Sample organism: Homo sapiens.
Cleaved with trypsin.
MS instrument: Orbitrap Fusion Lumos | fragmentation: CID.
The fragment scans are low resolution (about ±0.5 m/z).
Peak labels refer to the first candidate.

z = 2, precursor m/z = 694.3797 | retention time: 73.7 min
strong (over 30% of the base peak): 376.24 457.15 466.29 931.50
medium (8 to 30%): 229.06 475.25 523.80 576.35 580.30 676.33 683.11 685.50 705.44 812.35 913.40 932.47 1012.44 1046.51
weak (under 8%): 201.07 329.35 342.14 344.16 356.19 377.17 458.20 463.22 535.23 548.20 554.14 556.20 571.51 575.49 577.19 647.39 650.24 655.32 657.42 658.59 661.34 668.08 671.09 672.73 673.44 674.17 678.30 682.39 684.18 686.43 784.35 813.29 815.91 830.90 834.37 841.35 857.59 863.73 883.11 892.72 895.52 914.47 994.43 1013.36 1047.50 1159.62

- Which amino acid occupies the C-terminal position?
  Lysine (K).

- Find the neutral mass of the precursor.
  From (m/z − 1.00728) × 2 we get 1386.745 Da.

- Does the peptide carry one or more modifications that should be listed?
  Yes. Modification entry: a TMT 6/10/11-plex tag on K10.

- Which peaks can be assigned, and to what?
  376.24 = y1 +K[+229.1629], 475.25 = y2 +V, 576.35 = y3 +T, 705.44 = y4 +E, 834.37 = y5 +E, 931.50 = y6 +P, 466.29 = y6++, 1046.51 = y7 +D, 523.80 = y7++, 1159.62 = y8 +I, 580.30 = y8++, 229.06 = b2 +ID, 342.14 = b3 +I, 457.15 = b4 +D, 554.14 = b5 +P, 812.35 = b7 +EE, 913.40 = b8 +T, 1012.44 = b9 +V, 994.43 = b9-H2O, 201.07 = a2, 655.32 = a6, 784.35 = a7, 685.50 = p-H2O++, 377.17 = y1 iso1, 577.19 = y3 iso1, 813.29 = b7 iso1, 932.47 = y6 iso1, 1013.36 = b9 iso1, 1047.50 = y7 iso1

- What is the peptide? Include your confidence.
  IDIDPEETVK[+229.1629] 99%

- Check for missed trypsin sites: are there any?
  No missed sites.